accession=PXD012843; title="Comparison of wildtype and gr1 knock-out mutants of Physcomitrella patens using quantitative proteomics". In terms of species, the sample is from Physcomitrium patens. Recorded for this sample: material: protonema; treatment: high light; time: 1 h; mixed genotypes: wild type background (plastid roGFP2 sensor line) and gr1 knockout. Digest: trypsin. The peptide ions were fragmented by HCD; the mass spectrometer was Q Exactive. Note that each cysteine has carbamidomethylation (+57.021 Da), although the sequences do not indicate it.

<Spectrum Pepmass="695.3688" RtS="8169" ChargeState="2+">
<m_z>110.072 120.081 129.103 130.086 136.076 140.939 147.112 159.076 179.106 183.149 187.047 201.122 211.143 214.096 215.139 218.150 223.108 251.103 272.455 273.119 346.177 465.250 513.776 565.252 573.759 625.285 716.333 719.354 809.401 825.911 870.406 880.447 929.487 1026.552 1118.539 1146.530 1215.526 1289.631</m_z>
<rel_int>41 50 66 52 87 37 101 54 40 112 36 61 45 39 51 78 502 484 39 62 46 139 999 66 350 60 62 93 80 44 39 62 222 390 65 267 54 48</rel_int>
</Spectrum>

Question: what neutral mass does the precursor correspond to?
The m/z less the proton mass (1.00728), all multiplied by 2, is 1388.723 Da.

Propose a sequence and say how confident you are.
SYLPPLSDDAIAK, probability 99%

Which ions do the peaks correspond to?
ion	m/z
y1	147.112
y2	218.150
y7	719.354
y9	929.487
y9++	465.250
y10	1026.552
y10++	513.776
b2	251.103
y1-H2O	129.103
y1-NH3	130.086
y2-NH3	201.122
b3-H2O	346.177
a2	223.108
internal LP-CO	183.149
internal LP	211.143
internal PPLSDD	625.285
immonium Y	136.076

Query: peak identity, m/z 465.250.
The ion y9++ gives the peak at m/z 465.250; it corresponds to the last 9 residues (PLSDDAIAK), charge 2+.

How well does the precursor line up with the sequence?
The deviation from the calculated m/z of 695.3666 is +3.1 ppm.